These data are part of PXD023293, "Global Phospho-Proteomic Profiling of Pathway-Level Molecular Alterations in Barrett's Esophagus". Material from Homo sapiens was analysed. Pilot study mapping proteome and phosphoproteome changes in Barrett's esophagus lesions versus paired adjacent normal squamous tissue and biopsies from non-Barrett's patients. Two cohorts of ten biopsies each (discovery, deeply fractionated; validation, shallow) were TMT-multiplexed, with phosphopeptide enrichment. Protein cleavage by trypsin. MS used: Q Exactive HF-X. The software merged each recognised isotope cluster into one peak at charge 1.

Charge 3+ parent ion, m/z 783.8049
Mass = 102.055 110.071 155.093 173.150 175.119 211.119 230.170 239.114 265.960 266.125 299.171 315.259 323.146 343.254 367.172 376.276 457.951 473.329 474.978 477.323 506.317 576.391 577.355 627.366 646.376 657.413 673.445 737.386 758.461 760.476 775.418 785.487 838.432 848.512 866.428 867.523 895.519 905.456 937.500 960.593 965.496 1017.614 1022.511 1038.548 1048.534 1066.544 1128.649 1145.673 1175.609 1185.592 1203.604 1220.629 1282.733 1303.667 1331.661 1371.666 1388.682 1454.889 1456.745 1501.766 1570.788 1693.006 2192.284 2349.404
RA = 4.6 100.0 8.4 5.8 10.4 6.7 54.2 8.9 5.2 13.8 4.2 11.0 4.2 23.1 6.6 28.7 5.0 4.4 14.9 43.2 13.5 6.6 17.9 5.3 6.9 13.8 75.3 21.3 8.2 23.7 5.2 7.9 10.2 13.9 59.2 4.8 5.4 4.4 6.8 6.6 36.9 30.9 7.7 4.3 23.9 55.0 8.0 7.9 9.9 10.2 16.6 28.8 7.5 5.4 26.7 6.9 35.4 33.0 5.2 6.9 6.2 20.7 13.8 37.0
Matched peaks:
ion	m/z
y1	175.119
y7	785.487
y11	1454.889
y13	1693.006
b1	343.254
b4	657.413
b5	758.461
b6	895.519
a1	315.259
a6	867.523
precursor	2349.404
immonium H	110.071
whole tag	230.170
Candidate peptides:
#1 [TMT6plex]-LSINTHPSQK[TMT6plex]PLSITVR (90%)
Chemical formula: C99[13C]8H183N27[15N]2O29
Monoisotopic mass: 2348.3946 Da
Bonds covered: 6 of 16
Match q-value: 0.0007
From protein: Complement C3 (C3, P01024)
Protein positions: 409-425
Taxon: Homo sapiens
Precursor neutral mass: 2348.393 Da
Order not shown by the fragments: S2-N4, P7-K10, P11-V16